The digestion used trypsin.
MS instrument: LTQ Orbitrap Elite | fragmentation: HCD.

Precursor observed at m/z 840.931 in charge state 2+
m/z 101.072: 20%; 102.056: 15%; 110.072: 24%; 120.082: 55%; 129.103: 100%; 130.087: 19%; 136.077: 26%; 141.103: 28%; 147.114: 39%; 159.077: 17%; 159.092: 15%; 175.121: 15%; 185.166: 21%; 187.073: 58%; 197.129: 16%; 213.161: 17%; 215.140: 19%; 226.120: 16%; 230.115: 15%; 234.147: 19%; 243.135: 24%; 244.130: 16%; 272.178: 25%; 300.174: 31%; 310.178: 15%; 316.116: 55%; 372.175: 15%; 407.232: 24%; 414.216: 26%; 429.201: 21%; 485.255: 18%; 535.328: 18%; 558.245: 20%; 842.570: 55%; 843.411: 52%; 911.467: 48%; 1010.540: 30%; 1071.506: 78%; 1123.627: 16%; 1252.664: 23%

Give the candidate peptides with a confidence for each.
GEEIEIVGGFDKPYK
ID confidence: 99%
Lower-ranked matches: none

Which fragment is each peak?
- 102.056: imm E
- 120.082: imm F
- 129.103: y1-H2O
- 130.087: y1-NH3
- 136.077: imm Y
- 147.114: y1
- 159.077: a2
- 185.166: int. IV-CO
- 187.073: b2
- 213.161: int. IV
- 215.140: int. EI-CO
- 243.135: int. EI
- 244.130: int. DK
- 310.178: y2
- 316.116: b3
- 407.232: y3
- 429.201: b4
- 535.328: y4
- 558.245: b5
- 911.467: y8
- 1010.540: y9
- 1123.627: y10
- 1252.664: y11

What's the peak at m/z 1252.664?
The identity of the m/z 1252.664 peak is y11: the last 11 residues (EIVGGFDKPYK), charge 1+.

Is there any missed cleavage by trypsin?
Missed cleavages: none.

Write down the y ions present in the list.
y1, y2, y3, y4, y8, y9, y10 and y11.

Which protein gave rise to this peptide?
Elongation factor Tu (TUF1, Q5ABC3), residues 266 to 280.